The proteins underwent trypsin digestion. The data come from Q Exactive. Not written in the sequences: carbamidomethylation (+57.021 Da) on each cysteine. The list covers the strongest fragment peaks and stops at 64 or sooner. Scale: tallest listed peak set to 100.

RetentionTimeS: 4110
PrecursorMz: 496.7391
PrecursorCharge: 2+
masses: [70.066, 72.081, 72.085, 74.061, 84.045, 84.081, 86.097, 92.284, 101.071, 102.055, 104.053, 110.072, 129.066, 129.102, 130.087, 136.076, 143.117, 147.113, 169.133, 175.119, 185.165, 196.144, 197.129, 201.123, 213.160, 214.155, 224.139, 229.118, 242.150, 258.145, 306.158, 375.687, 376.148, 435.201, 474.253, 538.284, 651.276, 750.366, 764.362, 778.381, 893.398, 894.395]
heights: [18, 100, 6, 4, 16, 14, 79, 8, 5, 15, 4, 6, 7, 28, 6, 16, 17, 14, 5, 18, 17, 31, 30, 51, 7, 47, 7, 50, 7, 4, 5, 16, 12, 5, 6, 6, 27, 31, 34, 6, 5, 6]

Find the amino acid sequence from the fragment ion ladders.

Precursor m/z 496.7391, charge 2+, neutral mass 991.464 Da.

y series read C-terminus first; origin at water plus a proton (19.018):
y1 175.119: +156.101 = R
y2 306.158: +131.039 = M
y3 435.201: +129.043 = E
y5 651.276: +216.075 = tentatively D + T, or E + S, order unknown
y6 764.362: +113.086 = L/I
y7 893.398: +129.036 = E
What remains between the final y ion and the whole peptide (MH+)? 99.07 = V

These steps get as far as VEL<216.075>EMR, leaving the gaps open. Mass does not tell L from I, so L stands for either.

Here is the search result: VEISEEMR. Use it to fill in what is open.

216.075 Da is SE, whose residues add up to 216.075.
Its calculated mass is 991.464 Da, and the precursor gives 991.464.

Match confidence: confident
Labelled peaks:
* 175.119 = y1
* 306.158 = y2
* 435.201 = y3
* 651.276 = y5
* 764.362 = y6
* 893.398 = y7
* 229.118 = b2
* 201.123 = a2
* 72.081 = imm V
* 84.045 = imm E-H2O
* 86.097 = imm L/I
* 102.055 = imm E
* 104.053 = imm M
* 894.395 = y7 isotope